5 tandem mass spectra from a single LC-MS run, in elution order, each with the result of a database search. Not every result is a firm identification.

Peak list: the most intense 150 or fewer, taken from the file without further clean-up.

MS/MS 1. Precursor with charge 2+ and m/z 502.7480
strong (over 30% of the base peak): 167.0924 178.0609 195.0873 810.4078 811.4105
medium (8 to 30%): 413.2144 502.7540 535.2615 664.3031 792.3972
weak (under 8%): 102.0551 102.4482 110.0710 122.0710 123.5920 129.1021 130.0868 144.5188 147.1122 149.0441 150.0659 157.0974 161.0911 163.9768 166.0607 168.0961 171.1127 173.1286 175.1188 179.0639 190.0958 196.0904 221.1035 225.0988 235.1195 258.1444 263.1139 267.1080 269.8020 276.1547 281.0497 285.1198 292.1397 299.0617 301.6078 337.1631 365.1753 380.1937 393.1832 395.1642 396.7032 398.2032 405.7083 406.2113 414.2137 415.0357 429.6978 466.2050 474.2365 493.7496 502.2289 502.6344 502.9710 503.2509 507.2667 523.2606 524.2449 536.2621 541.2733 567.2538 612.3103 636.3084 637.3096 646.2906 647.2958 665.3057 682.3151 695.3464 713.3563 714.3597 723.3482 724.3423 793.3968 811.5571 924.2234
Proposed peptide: GHPTAQHEK
Reliability: 99%
Cleavage: one end was not made by the enzyme
Peak annotations:
  102.0551 imm E
  110.0710 imm H
  129.1021 y1-H2O
  130.0868 y1-NH3
  147.1122 y1
  167.0924 a2
  168.0961 a2 iso1
  195.0873 b2
  196.0904 b2 iso1
  235.1195 int(HP)
  258.1444 y2-H2O
  267.1080 int(HE)
  276.1547 y2
  292.1397 b3
  337.1631 int(AQH)
  365.1753 b7²⁺
  393.1832 b4
  395.1642 int(QHE)
  396.7032 y7-H2O²⁺
  398.2032 int(PTAQ)
  405.7083 y7²⁺
  406.2113 y7²⁺ iso1
  413.2144 y3
  414.2137 y3 iso1
  429.6978 b8²⁺
  466.2050 int(AQHE)
  474.2365 y8²⁺
  493.7496 parent-H2O²⁺
  523.2606 y4-H2O
  524.2449 y4-NH3
  535.2615 int(PTAQH)
  536.2621 int(PTAQH) iso1
  541.2733 y4
  612.3103 y5
  664.3031 int(PTAQHE)
  665.3057 int(PTAQHE) iso1
  695.3464 y6-H2O
  713.3563 y6
  714.3597 y6 iso1
  792.3972 y7-H2O
  793.3968 y7-H2O iso1
  810.4078 y7
  811.4105 y7 iso1

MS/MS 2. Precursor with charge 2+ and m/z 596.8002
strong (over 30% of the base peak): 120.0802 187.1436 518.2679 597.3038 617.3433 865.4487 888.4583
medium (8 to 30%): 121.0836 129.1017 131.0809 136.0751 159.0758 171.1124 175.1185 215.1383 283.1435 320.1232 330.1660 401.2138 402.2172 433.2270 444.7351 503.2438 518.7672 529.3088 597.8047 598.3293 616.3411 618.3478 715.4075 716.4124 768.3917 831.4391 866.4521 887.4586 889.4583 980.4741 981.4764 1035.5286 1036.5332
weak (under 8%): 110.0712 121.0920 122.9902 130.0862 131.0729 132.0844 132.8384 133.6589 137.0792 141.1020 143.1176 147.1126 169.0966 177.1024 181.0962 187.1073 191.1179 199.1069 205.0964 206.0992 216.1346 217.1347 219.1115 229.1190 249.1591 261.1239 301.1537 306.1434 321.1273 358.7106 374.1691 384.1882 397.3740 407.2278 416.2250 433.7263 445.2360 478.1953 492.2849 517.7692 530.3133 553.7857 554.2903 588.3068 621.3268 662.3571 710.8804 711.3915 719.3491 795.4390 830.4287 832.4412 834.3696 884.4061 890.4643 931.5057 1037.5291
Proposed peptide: SAFGDVSKPER
Reliability: 99%
Cleavage: one end was not made by the enzyme
Peak annotations:
  120.0802 imm F
  121.0836 imm F iso1
  131.0809 a2
  132.0844 a2 iso1
  159.0758 b2
  175.1185 y1
  306.1434 b3
  320.1232 int(FGD)
  321.1273 int(FGD) iso1
  384.1882 y3-NH3
  401.2138 y3
  402.2172 y3 iso1
  478.1953 b5
  517.7692 y9²⁺
  529.3088 y4
  530.3133 y4 iso1
  616.3411 y5
  715.4075 y6
  830.4287 y7
  887.4586 y8

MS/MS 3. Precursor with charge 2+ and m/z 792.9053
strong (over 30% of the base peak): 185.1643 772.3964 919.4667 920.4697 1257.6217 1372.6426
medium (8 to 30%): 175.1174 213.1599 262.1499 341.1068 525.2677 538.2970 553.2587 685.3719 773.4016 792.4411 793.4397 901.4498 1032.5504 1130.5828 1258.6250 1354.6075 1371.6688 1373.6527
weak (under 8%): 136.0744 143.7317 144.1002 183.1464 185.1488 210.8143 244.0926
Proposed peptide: LVDQN[Ammonia-loss]IFSFYLSR
Reliability: 50%
Next best: LVDQ[Ammonia-loss]NIFSFYLSR, probability 25%
Peak annotations for the first candidate:
  136.0744 imm Y
  175.1174 y1
  185.1643 a2
  213.1599 b2
  244.0926 int(DQ)
  262.1499 y2
  341.1068 int(DQN[Ammonia-loss])
  525.2677 a5
  538.2970 y4
  553.2587 b5
  685.3719 y5
  772.3964 y6
  773.4016 y6 iso1
  901.4498 y7-H2O
  919.4667 y7
  920.4697 y7 iso1
  1032.5504 y8
  1257.6217 y10
  1258.6250 y10 iso1
  1372.6426 y11
  1373.6527 y11 iso1

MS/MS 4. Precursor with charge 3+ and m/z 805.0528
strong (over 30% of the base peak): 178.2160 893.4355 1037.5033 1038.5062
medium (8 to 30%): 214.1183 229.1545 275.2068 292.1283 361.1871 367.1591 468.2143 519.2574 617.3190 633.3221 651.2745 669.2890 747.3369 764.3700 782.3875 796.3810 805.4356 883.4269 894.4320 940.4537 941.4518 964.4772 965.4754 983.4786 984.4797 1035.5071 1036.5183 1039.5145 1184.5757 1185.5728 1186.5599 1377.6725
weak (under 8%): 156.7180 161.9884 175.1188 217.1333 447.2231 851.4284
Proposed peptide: VNFSPPGDTNSLFPGTW[Oxidation]YLER
Reliability: 35%
Peak annotations:
  175.1188 y1
  214.1183 b2
  361.1871 b3
  367.1591 int(PPGD)
  519.2574 y8²⁺
  764.3700 y5-H2O
  782.3875 y5
  883.4269 y6
  940.4537 y7
  941.4518 y7 iso1
  983.4786 y17²⁺
  1037.5033 y8
  1038.5062 y8 iso1
  1039.5145 y8 iso2
  1184.5757 y9
  1185.5728 y9 iso1

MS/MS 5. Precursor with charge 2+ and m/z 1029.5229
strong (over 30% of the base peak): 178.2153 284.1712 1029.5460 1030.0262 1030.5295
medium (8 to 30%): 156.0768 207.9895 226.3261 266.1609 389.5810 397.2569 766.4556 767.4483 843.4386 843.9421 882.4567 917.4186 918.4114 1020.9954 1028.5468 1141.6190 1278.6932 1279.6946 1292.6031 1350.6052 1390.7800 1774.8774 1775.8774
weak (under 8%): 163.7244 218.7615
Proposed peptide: VGSEPFYHLFDGQALLHK
Reliability: 90%
Cleavage: one end was not made by the enzyme
Peak annotations:
  266.1609 y2-H2O
  284.1712 y2
  397.2569 y3
  766.4556 y7
  843.4386 y14²⁺
  843.9421 y14²⁺ iso1
  917.4186 b8
  1020.9954 parent-NH3²⁺
  1141.6190 y10
  1278.6932 y11
  1279.6946 y11 iso1
  1292.6031 b11
  1774.8774 b16
  1775.8774 b16 iso1

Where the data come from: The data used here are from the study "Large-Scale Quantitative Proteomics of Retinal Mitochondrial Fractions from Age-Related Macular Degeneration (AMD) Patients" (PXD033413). Source organism: Homo sapiens. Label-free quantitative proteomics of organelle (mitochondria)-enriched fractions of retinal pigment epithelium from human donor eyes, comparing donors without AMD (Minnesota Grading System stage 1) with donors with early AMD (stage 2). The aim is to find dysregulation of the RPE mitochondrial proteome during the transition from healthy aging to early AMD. Experimental condition: material: retinal pigment epithelium, organelle-enriched fraction; clinical group: no AMD (Minnesota Grading System stage 1). Digestion of the proteins employed trypsin. Acquisition instrument: Orbitrap Fusion Lumos.